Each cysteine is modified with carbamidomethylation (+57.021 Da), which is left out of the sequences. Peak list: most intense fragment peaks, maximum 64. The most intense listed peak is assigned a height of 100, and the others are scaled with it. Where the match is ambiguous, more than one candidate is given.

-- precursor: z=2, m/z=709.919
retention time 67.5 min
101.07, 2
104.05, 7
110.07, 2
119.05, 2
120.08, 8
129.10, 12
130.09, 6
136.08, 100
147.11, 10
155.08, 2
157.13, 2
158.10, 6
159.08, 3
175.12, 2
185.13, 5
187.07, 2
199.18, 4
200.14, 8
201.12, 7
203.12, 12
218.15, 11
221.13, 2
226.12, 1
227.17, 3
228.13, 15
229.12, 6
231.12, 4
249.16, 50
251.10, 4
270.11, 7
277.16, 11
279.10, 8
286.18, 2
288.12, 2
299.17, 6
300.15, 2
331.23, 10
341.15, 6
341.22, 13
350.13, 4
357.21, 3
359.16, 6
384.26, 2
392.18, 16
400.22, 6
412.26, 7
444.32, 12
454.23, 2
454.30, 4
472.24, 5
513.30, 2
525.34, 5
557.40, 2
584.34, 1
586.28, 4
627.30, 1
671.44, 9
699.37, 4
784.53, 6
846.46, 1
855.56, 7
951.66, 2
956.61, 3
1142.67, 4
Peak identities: 147.11 [y1], 218.15 [y2], 331.23 [y3], 444.32 [y4], 557.40 [y5], 671.44 [y6], 784.53 [y7], 855.56 [y8], 956.61 [y9], 277.16 [b2], 392.18 [b3], 129.10 [y1-H2O], 130.09 [y1-NH3], 200.14 [y2-H2O], 201.12 [y2-NH3], 384.26 [y7-NH3^2+], 249.16 [a2], 157.13 [internal-AI-CO], 159.08 [internal-DA-CO], 185.13 [internal-AI], 187.07 [internal-DA], 199.18 [internal-IL-CO], 227.17 [internal-IL], 228.13 [internal-IN], 251.10 [internal-YD-CO], 270.11 [internal-DAT-H2O], 279.10 [internal-YD], 286.18 [internal-TAI], 288.12 [internal-DAT], 299.17 [internal-AIN], 341.22 [internal-INI], 350.13 [internal-YDA], 357.21 [internal-ATAI], 359.16 [internal-DATA], 400.22 [internal-TAIN], 412.26 [internal-AINI], 454.30 [internal-INIL], 136.08 [immonium Y]
Hits:
* LYDATAINILLAK (confident)
Mods: none
Chemical formula: C66H111N15O19
Theoretical neutral mass: 1417.8181 Da
Intensity explained: 80%
Bond coverage: 11 of 12
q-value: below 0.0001
Precursor neutral mass: 1417.823 Da
Stretches of unproven order: L1-Y2

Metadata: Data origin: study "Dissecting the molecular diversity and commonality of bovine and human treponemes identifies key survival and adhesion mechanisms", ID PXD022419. The sample: material: cell pellet. Digestion of the proteins employed trypsin. Acquisition instrument: Q Exactive.